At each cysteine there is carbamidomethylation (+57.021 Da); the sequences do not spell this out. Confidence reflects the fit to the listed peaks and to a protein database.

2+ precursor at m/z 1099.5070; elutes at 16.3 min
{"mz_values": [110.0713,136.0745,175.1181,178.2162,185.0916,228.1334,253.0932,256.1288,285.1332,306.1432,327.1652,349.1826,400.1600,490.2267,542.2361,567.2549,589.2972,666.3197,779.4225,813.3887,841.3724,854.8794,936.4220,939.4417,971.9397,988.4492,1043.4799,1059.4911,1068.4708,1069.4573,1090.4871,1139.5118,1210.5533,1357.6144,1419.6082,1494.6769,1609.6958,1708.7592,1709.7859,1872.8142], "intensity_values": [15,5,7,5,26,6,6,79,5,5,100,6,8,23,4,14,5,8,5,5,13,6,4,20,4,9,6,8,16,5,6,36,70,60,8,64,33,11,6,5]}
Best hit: (+42.01)-AAAAYVDHFAAECLVSMSSR
Confidence: near certain, 99%
Also possible: none
Theoretical neutral mass: 2196.9932 Da; Mass error: +2.8 ppm; Intensity explained: 95%; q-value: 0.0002
Fragment assignments: b4 = 327.1652, b3 = 256.1288, y11 = 1210.5533, y13 = 1494.6769, y12 = 1357.6144, y10 = 1139.5118, y14 = 1609.6958, b2 = 185.0916, b5 = 490.2267, y8 = 939.4417, y9 = 1068.4708, Imm-H = 110.0713, y5 = 567.2549, b8 = 841.3724, y15 = 1708.7592, b9 = 988.4492, b10 = 1059.4911, y6 = 666.3197, b13 = 1419.6082, internal DHF = 400.1600, y1 = 175.1181, y3 = 349.1826, internal DH = 253.0932, a3 = 228.1334, y15^2 = 854.8794, precursor-H2O^2 = 1090.4871, b6 = 589.2972, internal AAY = 306.1432, a8 = 813.3887, internal HF = 285.1332, Imm-Y = 136.0745, y17^2 = 971.9397, y16^2 = 936.4220

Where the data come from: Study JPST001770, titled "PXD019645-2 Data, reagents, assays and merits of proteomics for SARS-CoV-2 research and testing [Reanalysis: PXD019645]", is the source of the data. Protease used: trypsin. Measured on Orbitrap Fusion Lumos.